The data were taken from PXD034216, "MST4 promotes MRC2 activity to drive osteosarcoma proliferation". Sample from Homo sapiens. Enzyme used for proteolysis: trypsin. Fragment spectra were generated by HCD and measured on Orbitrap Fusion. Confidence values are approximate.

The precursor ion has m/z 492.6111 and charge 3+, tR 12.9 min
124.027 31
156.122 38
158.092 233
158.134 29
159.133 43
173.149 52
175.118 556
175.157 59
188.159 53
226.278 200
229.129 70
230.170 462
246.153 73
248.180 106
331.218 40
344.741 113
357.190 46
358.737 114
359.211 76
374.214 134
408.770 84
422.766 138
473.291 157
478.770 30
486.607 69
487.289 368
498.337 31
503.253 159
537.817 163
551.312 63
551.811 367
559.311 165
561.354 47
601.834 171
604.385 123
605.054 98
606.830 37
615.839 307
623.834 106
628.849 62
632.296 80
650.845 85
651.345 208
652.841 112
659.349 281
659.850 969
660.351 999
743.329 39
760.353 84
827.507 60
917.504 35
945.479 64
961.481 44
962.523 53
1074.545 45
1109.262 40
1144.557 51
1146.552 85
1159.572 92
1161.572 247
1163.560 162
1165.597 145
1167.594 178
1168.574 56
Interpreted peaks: 175.118 y1 +R, 246.153 y2 +A, 374.214 y3 +Q, 503.253 y4 +E, 632.296 y5 +E, 760.353 y6 +Q, 559.311 y7²⁺ +K(tmt), 359.211 b1 +(tmt)-E, 358.737 b2²⁺ +K(tmt), 422.766 b3²⁺ +Q, 487.289 b4²⁺ +E, 551.811 b5²⁺ +E, 615.839 b6²⁺ +Q, 158.092 y1-NH3, 229.129 y2-NH3, 357.190 y3-NH3, 743.329 y6-NH3, 827.507 b3-NH3, 478.770 b4-NH3²⁺, 606.830 b6-H2O²⁺, 331.218 a1, 486.607 precursor-H2O³⁺, 230.170 intact tag
Top candidate: (tmt)-EK(tmt)QEEQAR
Match confidence: confident
Mods: a TMT 6/10/11-plex tag on the N-terminus and a TMT 6/10/11-plex tag on K2
Molecular formula: C56[13C]8H108N16[15N]2O21
Precursor mass error: -2.1 ppm
Explained intensity: 39%
Protein: Laminin subunit beta-1 (LAMB1, P07942)
Protein's organism: Homo sapiens
Residues the ladder does not order: none